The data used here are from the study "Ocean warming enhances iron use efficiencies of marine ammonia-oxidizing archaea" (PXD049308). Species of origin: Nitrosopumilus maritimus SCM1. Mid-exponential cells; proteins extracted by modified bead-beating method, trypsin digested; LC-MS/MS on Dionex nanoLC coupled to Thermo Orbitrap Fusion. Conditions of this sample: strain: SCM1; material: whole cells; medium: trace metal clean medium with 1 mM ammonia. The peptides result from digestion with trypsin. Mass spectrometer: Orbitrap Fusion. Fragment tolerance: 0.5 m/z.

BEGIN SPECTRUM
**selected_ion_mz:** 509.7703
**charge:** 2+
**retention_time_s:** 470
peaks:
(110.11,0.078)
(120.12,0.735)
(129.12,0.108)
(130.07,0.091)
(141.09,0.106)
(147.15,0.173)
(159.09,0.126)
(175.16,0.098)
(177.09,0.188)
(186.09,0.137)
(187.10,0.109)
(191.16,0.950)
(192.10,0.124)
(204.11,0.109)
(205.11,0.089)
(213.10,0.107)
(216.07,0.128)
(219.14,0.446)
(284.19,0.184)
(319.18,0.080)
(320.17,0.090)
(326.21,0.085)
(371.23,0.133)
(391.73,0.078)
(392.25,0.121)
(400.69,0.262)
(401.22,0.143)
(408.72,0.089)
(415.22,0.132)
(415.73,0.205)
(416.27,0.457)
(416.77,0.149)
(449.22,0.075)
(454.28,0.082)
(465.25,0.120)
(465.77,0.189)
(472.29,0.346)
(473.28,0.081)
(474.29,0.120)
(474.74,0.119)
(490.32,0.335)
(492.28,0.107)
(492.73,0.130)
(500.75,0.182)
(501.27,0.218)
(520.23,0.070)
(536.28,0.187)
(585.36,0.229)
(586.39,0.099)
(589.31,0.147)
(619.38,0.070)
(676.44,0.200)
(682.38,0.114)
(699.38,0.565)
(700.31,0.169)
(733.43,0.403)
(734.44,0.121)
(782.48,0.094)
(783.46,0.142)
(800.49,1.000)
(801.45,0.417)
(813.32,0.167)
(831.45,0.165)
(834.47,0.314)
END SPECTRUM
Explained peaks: Imm-H = 110.11, Imm-F = 120.12, y1-18 = 129.12, y1 = 147.15, a2 = 191.16, b2 = 219.14, y2 = 284.19, b3 = 320.17, y3 = 371.23, y7-18^2 = 391.73, b4-18 = 416.27, y4-18 = 454.28, y4 = 472.29, y4 iso1 = 473.28, y8^2 = 474.29, precursor-18^2 = 500.75, y5 = 585.36, y5 iso1 = 586.39, y6-17 = 682.38, y6 = 699.38, y6 iso1 = 700.31, y7-18 = 782.48, y7-17 = 783.46, y7 = 800.49, y7 iso1 = 801.45
Match: AFTNLTSHK
Probability: 0.99
Modifications: none
Monoisotopic mass: 1017.5243 Da
Precursor mass error: +1.7 ppm
Backbone bonds with an ion: 8 of 8
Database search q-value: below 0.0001
Organism: Nitrosopumilus maritimus